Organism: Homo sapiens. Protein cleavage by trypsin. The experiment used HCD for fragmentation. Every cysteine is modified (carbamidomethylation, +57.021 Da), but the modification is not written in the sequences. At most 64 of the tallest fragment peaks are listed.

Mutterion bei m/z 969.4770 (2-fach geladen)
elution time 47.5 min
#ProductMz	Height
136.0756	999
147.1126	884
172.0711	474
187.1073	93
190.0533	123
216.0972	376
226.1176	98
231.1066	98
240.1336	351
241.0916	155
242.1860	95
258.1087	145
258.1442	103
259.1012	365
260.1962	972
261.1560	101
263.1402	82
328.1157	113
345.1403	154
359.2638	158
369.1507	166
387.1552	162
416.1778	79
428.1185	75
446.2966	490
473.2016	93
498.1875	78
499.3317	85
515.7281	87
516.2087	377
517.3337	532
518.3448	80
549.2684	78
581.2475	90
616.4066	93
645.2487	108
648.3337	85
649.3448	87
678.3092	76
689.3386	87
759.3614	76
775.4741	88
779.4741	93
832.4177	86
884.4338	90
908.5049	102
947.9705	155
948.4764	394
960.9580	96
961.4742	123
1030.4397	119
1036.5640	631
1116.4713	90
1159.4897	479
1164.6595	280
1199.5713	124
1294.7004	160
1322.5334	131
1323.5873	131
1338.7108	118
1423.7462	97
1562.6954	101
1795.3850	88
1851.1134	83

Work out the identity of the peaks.
* 147.1126 = y1
* 260.1962 = y2
* 359.2638 = y3
* 446.2966 = y4
* 517.3337 = y5
* 616.4066 = y6
* 779.4741 = y7
* 908.5049 = y8
* 1036.5640 = y10
* 1164.6595 = y11
* 172.0711 = b2
* 259.1012 = b3
* 516.2087 = b5
* 645.2487 = b6
* 1030.4397 = b10
* 515.7281 = b10²⁺
* 1159.4897 = b11
* 1322.5334 = b12
* 242.1860 = y2-H2O
* 241.0916 = b3-H2O
* 369.1507 = b4-H2O
* 498.1875 = b5-H2O
* 231.1066 = a3
* 960.9580 = precursor-NH3²⁺
* 187.1073 = int SV
* 216.0972 = int SQ
* 240.1336 = int EK-H2O
* 258.1087 = int QE
* 258.1442 = int EK
* 263.1402 = int YV
* 345.1403 = int SQE
* 416.1778 = int ASQE
* 136.0756 = imm. Y

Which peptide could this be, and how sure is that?
(carb)-GASQEEEKGAEYVASVLK (confidence 99%)

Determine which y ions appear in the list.
y1, y2, y3, y4, y5, y6, y7, y8, y10 and y11.

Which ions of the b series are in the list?
b2, b3, b5, b6, b10, b11 and b12.

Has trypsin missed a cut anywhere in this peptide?
1 left uncut: after K8.